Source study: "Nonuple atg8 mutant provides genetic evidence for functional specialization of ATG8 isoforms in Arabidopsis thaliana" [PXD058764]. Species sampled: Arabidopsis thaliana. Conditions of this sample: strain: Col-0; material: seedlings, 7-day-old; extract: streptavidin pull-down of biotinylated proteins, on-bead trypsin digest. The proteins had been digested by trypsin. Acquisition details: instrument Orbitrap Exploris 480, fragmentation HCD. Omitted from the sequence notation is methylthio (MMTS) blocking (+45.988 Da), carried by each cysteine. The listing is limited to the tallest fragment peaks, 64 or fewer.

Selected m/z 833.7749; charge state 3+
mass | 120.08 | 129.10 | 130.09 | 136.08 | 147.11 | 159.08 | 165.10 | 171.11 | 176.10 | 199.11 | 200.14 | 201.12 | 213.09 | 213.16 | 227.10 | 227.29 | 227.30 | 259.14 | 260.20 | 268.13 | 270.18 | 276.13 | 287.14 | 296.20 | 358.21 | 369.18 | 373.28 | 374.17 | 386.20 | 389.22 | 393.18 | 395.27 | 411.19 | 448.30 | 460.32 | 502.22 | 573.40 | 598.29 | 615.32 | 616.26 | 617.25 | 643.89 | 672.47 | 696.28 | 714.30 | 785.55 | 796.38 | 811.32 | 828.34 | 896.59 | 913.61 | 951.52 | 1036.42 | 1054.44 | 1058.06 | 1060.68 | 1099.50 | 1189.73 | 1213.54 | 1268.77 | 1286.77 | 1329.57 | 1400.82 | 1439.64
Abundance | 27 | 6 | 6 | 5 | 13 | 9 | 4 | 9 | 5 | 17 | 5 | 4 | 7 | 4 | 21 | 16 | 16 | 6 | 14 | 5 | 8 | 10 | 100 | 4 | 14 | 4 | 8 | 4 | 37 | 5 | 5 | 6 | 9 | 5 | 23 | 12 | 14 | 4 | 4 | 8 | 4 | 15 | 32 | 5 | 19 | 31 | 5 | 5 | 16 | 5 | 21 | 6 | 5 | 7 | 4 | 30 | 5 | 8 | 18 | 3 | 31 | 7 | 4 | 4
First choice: TGQVPDPTSTDNPEFQIVLSIIK [0.99]
Formula: C111H179N27O38; Calculated monoisotopic mass: 2498.2904 Da; Error: +5.0 ppm; Share of listed intensity explained: 79%; Cleavages seen: 17 of 22; Precursor neutral mass: 2498.303 Da; Order taken from the database: T1-G2, P5-D6, P7-T8, S9-D11
Peaks accounted for:
y1	147.11
y2	260.20
y3	373.28
y4	460.32
y5	573.40
y6	672.47
y7	785.55
y8	913.61
y9	1060.68
y10	1189.73
y11	1286.77
y11²⁺	643.89
y12	1400.82
y17²⁺	951.52
b2	159.08
b3	287.14
b4	386.20
b6	598.29
b8	796.38
b11	1099.50
b12	1213.54
b14	1439.64
y1-H2O	129.10
y1-NH3	130.09
y8-NH3	896.59
y8-H2O²⁺	448.30
y11-H2O	1268.77
b4-NH3	369.18
a3	259.14
a4	358.21
internal PT-CO	171.11
internal PT	199.11
internal LS	201.12
internal PD	213.09
internal IV	213.16
internal PE	227.10
internal FQ	276.13
internal PEF	374.17
internal FQI	389.22
internal PDPT	411.19
internal PEFQI	615.32
internal PTSTDN	616.26
Imm-F	120.08